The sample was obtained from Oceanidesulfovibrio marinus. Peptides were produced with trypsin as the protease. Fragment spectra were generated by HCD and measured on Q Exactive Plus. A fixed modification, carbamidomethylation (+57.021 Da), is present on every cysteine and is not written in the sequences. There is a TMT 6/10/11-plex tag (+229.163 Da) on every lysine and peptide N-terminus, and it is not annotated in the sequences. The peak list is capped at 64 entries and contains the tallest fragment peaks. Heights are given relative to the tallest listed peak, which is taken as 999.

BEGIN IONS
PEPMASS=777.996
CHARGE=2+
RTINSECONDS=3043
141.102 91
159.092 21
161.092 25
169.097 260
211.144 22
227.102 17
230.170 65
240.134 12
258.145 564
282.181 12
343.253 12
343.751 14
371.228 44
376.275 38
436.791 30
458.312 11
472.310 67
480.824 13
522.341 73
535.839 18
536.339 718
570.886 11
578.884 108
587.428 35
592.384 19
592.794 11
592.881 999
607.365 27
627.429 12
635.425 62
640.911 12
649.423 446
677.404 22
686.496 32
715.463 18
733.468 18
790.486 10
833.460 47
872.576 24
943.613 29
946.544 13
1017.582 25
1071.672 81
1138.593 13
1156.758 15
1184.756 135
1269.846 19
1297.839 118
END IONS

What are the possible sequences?
KVWAQLLPAA
Certainty: confident, 99%

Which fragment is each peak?
592.88 → b6^2
536.34 → b5^2
258.15 → y3
649.42 → b7^2
169.10 → int. PA
1184.76 → b6
1297.84 → b7
141.10 → int. PA-CO
1071.67 → b5
230.17 → cleaved tag
371.23 → y4
587.43 → b1
686.50 → b2
943.61 → b4
161.09 → y2
872.58 → b3
211.14 → int. LP
159.09 → imm(W)
1269.85 → a7
733.47 → b9^2
1156.76 → a6
240.13 → y3-H2O
282.18 → int. LPA
640.91 → b7-NH3^2